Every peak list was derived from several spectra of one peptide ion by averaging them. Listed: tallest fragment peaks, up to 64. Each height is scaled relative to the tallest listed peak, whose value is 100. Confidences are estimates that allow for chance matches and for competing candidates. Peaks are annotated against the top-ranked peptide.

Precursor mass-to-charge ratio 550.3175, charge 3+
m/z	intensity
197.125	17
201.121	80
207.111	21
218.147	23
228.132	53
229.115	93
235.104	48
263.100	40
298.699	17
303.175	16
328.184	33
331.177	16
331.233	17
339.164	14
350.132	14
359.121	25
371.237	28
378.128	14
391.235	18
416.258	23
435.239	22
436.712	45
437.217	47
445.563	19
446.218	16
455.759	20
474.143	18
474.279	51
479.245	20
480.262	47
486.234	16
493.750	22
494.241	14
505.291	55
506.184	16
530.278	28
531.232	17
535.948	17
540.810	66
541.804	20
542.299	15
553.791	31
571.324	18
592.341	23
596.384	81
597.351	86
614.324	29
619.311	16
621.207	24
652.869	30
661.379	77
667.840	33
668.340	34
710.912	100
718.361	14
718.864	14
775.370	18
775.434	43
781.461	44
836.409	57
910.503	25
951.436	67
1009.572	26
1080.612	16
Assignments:
* 710.91 = y13^2
* 229.12 = b2
* 597.35 = y11^2
* 596.38 = y5
* 201.12 = a2
* 661.38 = y12^2
* 540.81 = y10^2
* 505.29 = y9^2
* 228.13 = int VQ
* 474.28 = y13^3
* 781.46 = y7
* 775.43 = y14^2
* 328.18 = b3
* 652.87 = y12-17^2
* 371.24 = y3
* 1009.57 = y9
* 910.50 = y8
* 455.76 = y8^2
* 391.24 = y7^2
* 298.70 = y5^2
* 197.13 = int PV
* 1080.61 = y10
Assignment: VEVQLAVEGQPKPVR 0.99
Modified residues: none

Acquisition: Sample organism: Zea mays. The experiment used CID for fragmentation.